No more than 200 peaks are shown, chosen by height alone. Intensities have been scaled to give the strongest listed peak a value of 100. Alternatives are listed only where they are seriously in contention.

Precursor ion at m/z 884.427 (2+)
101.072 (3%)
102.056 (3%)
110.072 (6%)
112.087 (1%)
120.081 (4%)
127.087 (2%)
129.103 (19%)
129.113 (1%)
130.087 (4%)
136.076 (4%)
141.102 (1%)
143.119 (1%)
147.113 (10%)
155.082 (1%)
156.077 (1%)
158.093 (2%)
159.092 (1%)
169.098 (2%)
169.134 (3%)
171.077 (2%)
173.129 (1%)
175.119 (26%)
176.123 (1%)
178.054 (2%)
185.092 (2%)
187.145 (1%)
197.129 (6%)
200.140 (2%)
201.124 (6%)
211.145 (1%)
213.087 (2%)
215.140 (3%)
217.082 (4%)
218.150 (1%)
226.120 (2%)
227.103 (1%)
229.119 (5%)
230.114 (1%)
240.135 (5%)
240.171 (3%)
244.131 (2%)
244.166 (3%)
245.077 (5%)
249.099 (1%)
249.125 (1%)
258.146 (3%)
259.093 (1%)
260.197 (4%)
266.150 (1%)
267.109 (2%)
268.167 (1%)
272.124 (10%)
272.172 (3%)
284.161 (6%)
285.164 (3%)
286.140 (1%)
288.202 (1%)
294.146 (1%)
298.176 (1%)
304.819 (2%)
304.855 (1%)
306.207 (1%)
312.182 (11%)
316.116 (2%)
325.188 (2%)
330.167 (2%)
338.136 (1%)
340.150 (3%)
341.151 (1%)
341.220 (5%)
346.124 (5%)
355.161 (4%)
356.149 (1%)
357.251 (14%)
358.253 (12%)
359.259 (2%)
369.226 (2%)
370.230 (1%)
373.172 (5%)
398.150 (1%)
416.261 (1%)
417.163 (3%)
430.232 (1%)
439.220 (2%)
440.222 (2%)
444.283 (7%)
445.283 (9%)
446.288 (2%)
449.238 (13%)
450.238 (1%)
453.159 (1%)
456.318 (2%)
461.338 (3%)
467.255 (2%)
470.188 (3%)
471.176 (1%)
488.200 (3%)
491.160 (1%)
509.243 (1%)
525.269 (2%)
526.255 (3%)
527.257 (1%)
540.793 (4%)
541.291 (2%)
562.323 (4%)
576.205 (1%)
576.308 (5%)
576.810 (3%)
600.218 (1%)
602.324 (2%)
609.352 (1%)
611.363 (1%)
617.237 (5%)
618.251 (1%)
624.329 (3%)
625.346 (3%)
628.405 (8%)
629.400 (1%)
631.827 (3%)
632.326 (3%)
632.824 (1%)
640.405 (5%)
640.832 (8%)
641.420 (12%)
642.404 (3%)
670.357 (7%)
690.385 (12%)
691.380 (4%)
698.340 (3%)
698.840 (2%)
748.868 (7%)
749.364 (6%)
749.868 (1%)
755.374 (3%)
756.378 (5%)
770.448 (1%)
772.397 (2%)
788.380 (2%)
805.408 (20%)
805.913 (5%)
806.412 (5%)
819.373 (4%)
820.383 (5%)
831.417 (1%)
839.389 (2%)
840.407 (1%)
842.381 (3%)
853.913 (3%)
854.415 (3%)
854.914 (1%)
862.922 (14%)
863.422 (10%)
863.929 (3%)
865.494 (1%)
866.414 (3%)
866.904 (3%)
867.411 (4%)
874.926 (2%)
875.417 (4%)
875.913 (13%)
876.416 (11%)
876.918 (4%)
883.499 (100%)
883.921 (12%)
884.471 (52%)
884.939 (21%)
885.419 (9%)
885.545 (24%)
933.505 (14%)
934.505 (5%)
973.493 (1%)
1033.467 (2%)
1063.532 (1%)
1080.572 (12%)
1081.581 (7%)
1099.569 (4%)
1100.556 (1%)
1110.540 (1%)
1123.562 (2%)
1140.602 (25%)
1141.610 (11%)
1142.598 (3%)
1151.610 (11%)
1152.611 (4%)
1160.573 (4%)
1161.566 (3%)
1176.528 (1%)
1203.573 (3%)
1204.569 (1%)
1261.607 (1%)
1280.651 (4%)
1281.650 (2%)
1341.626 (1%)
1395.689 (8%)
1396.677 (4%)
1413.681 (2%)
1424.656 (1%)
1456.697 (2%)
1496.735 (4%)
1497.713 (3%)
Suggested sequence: (+43.01)-DITDEAFKDQIHHR - near certain, 99%
Modifications: carbamylation on the N-terminus; Calculated mass: 1766.8336 Da; Matched intensity: 34%; Backbone bonds with an ion: 12 of 13; Source protein: Formimidoyltransferase-cyclodeaminase (FTCD, O95954); Location: 504-517; Neutral mass: 1766.839 Da
Assigned peaks:
- y1, 175.119
- y2, 312.182
- y3, 449.238
- y4, 562.323
- y5, 690.385
- y6, 805.408
- y7, 933.505
- y7 2+, 467.255
- y8, 1080.572
- y8 2+, 540.793
- y9, 1151.610
- y9 2+, 576.308
- y10, 1280.651
- y10 2+, 640.832
- y11, 1395.689
- y11 2+, 698.340
- y12, 1496.735
- y12 2+, 748.868
- b2, 272.124
- b3, 373.172
- b4, 488.200
- b5, 617.237
- y1-NH3, 158.093
- y6-NH3, 788.380
- y10-H2O 2+, 631.827
- b3-H2O, 355.161
- b4-H2O, 470.188
- a2, 244.131
- precursor-H2O 2+, 875.417
- precursor-NH3 2+, 875.913
- internal IT-CO, 187.145
- internal IT-H2O, 197.129
- internal IT, 215.140
- internal TD, 217.082
- internal DE, 245.077
- internal DEA, 316.116
- internal ITD, 330.167
- internal TDE, 346.124
- internal TDEA, 417.163
- imm. Q, 101.072
- imm. E, 102.056
- imm. H, 110.072
- imm. R-NH3, 112.087
- imm. F, 120.081
- imm. R, 129.113
- y1 13C, 176.123
- y3 13C, 450.238
- y8 2+ 13C, 541.291
- y9 2+ 13C, 576.810
- y10-H2O 2+ 13C, 632.326
- y10-H2O 2+ 13C2, 632.824
- y11 2+ 13C, 698.840
- y12 2+ 13C, 749.364
- y12 2+ 13C2, 749.868
- y6 13C, 806.412
- precursor-NH3 2+ 13C, 876.416
- precursor-NH3 2+ 13C2, 876.918
- y7 13C, 934.505
- y8 13C, 1081.581
- y9 13C, 1152.611
- y10 13C, 1281.650

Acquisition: Sample: Homo sapiens. The protease used was trypsin. Fragmentation = HCD.